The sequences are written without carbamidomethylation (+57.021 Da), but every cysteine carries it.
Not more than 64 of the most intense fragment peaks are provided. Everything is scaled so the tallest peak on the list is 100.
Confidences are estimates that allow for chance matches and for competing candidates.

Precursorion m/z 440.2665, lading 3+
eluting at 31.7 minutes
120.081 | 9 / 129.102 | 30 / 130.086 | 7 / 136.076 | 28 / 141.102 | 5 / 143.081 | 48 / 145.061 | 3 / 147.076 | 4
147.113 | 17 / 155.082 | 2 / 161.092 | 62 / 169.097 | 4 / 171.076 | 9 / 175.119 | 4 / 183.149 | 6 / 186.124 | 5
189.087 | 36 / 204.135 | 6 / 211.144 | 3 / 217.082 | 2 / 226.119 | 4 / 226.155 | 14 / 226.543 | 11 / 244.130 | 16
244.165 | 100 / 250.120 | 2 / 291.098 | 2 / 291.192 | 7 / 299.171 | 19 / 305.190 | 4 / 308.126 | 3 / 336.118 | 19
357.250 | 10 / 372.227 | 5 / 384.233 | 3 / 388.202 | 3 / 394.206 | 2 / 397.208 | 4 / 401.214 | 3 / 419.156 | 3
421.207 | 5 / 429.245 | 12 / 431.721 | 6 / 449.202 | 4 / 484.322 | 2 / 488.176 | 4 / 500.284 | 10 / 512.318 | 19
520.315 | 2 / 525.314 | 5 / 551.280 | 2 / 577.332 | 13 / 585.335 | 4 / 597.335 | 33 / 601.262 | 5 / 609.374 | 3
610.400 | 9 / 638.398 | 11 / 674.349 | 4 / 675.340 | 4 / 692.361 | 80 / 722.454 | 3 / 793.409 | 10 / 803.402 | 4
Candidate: GKVGVAPLPAGPAGK
Estimated confidence: 99%
Runners-up: none found
Modifications: none; Theoretical neutral mass: 1317.7769 Da; Mass error: +0.6 ppm; Share of listed intensity explained: 23%; Bond coverage: 9 of 14; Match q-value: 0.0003; Organism: Fervidobacterium pennivorans; Observed mass: 1317.778 Da; Specificity: one end was not made by the enzyme
Annotated peaks: 129.102 = y1-H2O, 130.086 = y1-NH3, 147.113 = y1, 169.097 = b2-NH3, 186.124 = b2, 204.135 = y2, 299.171 = y7++, 305.190 = b7++, 372.227 = y4, 429.245 = y5, 484.322 = a6, 500.284 = y6, 512.318 = b6, 597.335 = y7, 609.374 = b7, 722.454 = b8

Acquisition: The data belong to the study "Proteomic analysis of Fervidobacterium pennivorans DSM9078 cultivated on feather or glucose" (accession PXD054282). This one is from Fervidobacterium pennivorans DSM 9078. Recorded for this sample: strain: DSM 9078; genome: CP003260. Digest: trypsin. Acquired on Orbitrap Exploris 480.